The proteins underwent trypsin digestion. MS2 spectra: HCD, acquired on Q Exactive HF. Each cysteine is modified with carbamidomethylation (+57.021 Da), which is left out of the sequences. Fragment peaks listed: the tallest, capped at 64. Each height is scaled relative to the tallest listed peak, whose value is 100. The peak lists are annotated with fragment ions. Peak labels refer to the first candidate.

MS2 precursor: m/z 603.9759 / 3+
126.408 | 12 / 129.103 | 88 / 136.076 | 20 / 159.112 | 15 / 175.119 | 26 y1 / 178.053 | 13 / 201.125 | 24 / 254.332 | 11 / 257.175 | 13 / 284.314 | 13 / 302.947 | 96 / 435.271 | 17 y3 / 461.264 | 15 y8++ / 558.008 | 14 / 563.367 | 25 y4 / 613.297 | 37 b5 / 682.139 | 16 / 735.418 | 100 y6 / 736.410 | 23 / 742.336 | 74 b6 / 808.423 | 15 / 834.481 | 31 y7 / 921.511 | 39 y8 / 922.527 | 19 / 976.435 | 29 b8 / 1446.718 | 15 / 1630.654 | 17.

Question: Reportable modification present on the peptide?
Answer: No, there is none to report.

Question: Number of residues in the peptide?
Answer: Its length is 15 residues.

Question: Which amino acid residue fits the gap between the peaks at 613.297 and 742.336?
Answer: The gap amounts to 129.039; the matching residue is glutamate (E) at residue mass 129.043.

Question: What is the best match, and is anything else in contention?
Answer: RTPEEEFSVGDKLFR (very high, 99%)

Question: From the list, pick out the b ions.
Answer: b5, b6 and b8.